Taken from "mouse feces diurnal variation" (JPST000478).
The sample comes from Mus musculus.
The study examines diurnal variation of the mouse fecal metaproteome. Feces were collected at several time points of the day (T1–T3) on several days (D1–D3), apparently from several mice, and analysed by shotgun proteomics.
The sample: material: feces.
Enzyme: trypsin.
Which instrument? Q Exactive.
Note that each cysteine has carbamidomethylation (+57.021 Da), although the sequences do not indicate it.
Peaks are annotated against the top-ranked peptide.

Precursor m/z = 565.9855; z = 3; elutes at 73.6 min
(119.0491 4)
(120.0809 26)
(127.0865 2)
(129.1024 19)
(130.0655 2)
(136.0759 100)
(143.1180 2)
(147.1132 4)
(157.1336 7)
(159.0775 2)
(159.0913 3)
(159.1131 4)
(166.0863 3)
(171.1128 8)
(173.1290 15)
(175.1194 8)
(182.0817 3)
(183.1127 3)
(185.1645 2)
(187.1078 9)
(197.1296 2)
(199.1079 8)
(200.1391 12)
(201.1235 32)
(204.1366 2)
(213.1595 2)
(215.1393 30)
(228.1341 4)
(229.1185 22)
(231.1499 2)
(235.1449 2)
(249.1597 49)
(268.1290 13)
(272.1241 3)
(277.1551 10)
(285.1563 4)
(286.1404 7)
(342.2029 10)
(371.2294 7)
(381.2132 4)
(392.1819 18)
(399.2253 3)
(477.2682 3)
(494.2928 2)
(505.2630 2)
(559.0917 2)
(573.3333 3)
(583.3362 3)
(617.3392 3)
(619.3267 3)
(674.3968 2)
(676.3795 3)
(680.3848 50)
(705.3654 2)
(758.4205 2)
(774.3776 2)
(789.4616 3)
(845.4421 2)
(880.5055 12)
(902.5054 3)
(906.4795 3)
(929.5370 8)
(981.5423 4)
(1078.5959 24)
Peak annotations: 175.1194 is y1 +R, 583.3362 is y5, 680.3848 is y6 +P, 880.5055 is y8 +SL, 981.5423 is y9 +T, 1078.5959 is y10 +P, 277.1551 is b2 +YI, 392.1819 is b3 +D, 505.2630 is b4 +L, 758.4205 is y14-NH3²⁺, 249.1597 is a2, 477.2682 is a4, 143.1180 is internal AV-CO, 171.1128 is internal AV, 173.1290 is internal SL-CO, 183.1127 is internal SL-H2O, 199.1079 is internal PT, 201.1235 is internal SL, 229.1185 is internal ID, 268.1290 is internal PTS-H2O, 286.1404 is internal PTS, 342.2029 is internal IDL, 399.2253 is internal LPTS, 136.0759 is imm. Y
Candidate peptides:
  YIDLLPTSLPHAVTR (99%)
PTMs: none; Molecular formula: C78H126N20O22; Theoretical neutral mass: 1694.9356 Da; Bond coverage: 9 of 14; Measured neutral mass: 1694.935 Da; Order taken from the database: Y1-I2, S8-L9, H11-T14